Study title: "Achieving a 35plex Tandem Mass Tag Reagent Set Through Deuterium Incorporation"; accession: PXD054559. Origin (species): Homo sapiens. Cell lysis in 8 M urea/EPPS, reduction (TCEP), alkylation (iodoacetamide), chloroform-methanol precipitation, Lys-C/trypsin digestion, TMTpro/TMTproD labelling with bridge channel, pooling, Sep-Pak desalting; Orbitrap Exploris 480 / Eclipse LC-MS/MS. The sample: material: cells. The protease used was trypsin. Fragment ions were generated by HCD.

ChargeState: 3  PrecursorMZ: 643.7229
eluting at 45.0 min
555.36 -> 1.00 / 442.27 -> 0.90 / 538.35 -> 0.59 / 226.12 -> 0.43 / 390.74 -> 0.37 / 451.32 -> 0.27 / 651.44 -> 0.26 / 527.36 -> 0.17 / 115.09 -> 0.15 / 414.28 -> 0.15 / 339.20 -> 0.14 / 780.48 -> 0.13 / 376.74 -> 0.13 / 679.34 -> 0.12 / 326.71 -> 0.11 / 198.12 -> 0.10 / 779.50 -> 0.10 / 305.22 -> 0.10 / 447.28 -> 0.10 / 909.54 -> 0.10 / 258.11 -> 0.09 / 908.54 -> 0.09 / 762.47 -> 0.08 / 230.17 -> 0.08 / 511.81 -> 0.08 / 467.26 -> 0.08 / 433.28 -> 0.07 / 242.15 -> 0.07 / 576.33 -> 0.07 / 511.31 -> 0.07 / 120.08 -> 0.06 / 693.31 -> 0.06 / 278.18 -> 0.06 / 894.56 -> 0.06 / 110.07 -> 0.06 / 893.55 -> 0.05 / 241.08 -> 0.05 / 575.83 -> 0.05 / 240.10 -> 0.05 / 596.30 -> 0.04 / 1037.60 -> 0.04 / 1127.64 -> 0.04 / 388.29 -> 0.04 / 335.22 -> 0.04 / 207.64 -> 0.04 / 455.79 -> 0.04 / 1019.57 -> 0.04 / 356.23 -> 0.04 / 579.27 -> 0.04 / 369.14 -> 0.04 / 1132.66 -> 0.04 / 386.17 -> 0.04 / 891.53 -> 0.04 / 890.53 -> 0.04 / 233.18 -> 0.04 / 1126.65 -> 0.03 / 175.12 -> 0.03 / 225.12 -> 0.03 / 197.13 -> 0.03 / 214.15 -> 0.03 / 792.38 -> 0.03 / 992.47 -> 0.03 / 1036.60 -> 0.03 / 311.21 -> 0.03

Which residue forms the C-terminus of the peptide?
Lysine, written K.

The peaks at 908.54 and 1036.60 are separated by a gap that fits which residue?
The step is 128.06; glutamine (Q) has residue mass 128.06 and matches it.

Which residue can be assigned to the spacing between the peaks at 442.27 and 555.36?
Difference 113.09, in line with leucine or isoleucine (L/I) (residue mass 113.08).

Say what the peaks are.
b2 (555.36), b1 (442.27), y2 (538.35), internal PQ (226.12), b4(2+) (390.74), y1 (451.32), y3 (651.44), a2 (527.36), a1 (414.28), internal IPQ (339.20), b4 (780.48), b3(2+) (326.71), internal PQ-CO (198.12), y4 (779.50), intact tag (305.22), b5(2+) (447.28), y5 iso1 (909.54), internal QE (258.11), y5 (908.54), b6(2+) iso1 (511.81), internal PQLQ (467.26), internal QL (242.15), b7(2+) iso1 (576.33), b6(2+) (511.31), b2(2+) (278.18), b5 iso1 (894.56), immonium H (110.07), b5 (893.55), b7(2+) (575.83), internal QE-H2O (240.10), internal PQLQE (596.30), y6-NH3 (1019.57), b7-H2O (1132.66), internal QEQ (386.17), y5-H2O iso1 (891.53), y5-H2O (890.53), internal QL-CO (214.15), y6 (1036.60)

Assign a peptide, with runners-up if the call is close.
[TMTpro]-HIPQLQEQLSK[TMTpro] (fairly confident)

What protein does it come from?
Rho guanine nucleotide exchange factor 12 (ARHGEF12, Q9NZN5), residues 245 to 255.

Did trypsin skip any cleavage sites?
Missed cleavages: none.